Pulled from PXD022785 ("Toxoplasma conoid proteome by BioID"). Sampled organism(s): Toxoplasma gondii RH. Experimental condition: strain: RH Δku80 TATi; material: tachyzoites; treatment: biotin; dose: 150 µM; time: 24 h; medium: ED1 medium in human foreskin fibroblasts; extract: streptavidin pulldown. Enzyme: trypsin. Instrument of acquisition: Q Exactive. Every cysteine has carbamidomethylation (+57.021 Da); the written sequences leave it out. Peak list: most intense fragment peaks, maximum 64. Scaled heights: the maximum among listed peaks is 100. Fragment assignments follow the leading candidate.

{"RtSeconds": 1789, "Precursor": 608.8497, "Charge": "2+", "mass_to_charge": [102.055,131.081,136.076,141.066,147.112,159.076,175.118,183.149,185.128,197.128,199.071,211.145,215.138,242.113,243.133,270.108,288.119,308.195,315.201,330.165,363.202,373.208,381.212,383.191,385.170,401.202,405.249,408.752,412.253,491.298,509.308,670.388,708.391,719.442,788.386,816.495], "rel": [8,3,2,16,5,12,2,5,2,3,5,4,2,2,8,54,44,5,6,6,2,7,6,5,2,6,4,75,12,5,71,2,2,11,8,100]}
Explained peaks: y8 (816.495), y8(2+) (408.752), y5 (509.308), b3-H2O (270.108), b3 (288.119), b2-H2O (141.066), y4 (412.253), b2 (159.076), y7 (719.442), E immonium (102.055), internal EL (243.133), a4 (373.208), internal SEL (330.165), b4 (401.202), y3 (315.201), b4-H2O (383.191), internal LPP (308.195), y1 (147.112), internal LP-CO (183.149), internal LP (211.145), internal PPIP (405.249), a2 (131.081), internal EL-CO (215.138), b7 (708.391), internal PPPA (363.202)
Peptide: ASELPPIPPPAK (prob. 0.99)
Elemental formula: C57H93N13O16 | Precursor error: -1.2 ppm | Explained intensity: 92% | Bonds covered: 8 of 11 | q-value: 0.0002 | From protein: Uncharacterized protein (BN1205_062040, V4YRN2) | Precursor neutral mass: 1215.685 Da | Order not fixed by the main ion series: A1-S2, P6-I7, P10-A11